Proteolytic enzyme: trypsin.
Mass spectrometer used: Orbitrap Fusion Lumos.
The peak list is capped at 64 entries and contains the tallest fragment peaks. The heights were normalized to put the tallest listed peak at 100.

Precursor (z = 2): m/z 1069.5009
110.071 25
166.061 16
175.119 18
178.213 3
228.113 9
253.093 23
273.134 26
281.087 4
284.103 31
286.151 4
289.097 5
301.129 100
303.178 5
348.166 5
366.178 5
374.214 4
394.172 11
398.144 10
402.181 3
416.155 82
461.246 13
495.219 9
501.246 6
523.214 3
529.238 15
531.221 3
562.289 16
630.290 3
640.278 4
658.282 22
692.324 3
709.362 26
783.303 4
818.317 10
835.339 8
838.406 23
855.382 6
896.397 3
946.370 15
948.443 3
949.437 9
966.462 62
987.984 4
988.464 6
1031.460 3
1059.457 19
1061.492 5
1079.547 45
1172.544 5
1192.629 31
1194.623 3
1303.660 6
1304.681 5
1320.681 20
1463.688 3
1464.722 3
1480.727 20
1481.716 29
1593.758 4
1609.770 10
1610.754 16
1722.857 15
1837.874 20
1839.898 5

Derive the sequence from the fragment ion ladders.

Precursor m/z = 1069.5009, charge = 2+, neutral mass = 2136.987 Da.

y series from the C-terminal end, starting value H2O + H+ (19.018):
y1 175.119: +156.101 = R
y2 303.178: +128.059 = Q
y3 374.214: +71.036 = A
y4 461.246: +87.032 = S
y5 562.289: +101.043 = T
y6 709.362: +147.073 = F
y7 838.406: +129.044 = E
y8 966.462: +128.056 = Q
y9 1079.547: +113.085 = L/I
y10 1192.629: +113.082 = L/I
y11 1320.681: +128.052 = Q
y12 1480.727: +160.046 = C(+57.02)
y13 1609.770: +129.043 = E
y14 1722.857: +113.087 = L/I
y15 1837.874: +115.017 = D
Whole peptide (MH+) minus the last y ion: 300.12 = tentatively H + Y, or N + W, order unknown

b series, reading in from the N-terminus, initial value a proton (1.007):
b2 301.129: +300.122 = tentatively H + Y, or N + W, order unknown
b3 416.155: +115.026 = D
b4 529.238: +113.083 = L/I
b5 658.282: +129.044 = E
b6 818.317: +160.035 = C(+57.02)
b7 946.370: +128.053 = Q
b8 1059.457: +113.087 = L/I
b9 1172.544: +113.087 = L/I

Result: [300.122]DLEC(+57.02)QLLQEFTSAQR, incomplete where a mass is shown. L is written for L/I.

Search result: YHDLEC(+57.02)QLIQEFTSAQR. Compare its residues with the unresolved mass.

300.122 = YH (calculated 300.122)
The whole peptide comes to 2136.990 Da, against 2136.987 measured.

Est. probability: 99%
Matched peaks:
m/z 110.071: Imm-H
m/z 175.119: y1
m/z 253.093: internal-HD
m/z 273.134: a2
m/z 286.151: y2-17
m/z 289.097: internal-C(+57.02)Q
m/z 301.129: b2
m/z 303.178: y2
m/z 366.178: internal-HDL
m/z 374.214: y3
m/z 398.144: b3-18
m/z 402.181: internal-C(+57.02)QL
m/z 416.155: b3
m/z 461.246: y4
m/z 495.219: internal-HDLE
m/z 501.246: a4
m/z 529.238: b4
m/z 531.221: internal-LEC(+57.02)Q
m/z 562.289: y5
m/z 630.290: a5
m/z 640.278: b5-18
m/z 658.282: b5
m/z 709.362: y6
m/z 818.317: b6
m/z 838.406: y7
m/z 946.370: b7
m/z 948.443: y8-18
m/z 949.437: y8-17
m/z 966.462: y8
m/z 1031.460: a8
m/z 1059.457: b8
m/z 1079.547: y9
m/z 1172.544: b9
m/z 1192.629: y10
m/z 1303.660: y11-17
m/z 1320.681: y11
m/z 1463.688: y12-17
m/z 1480.727: y12
m/z 1609.770: y13
m/z 1722.857: y14
m/z 1837.874: y15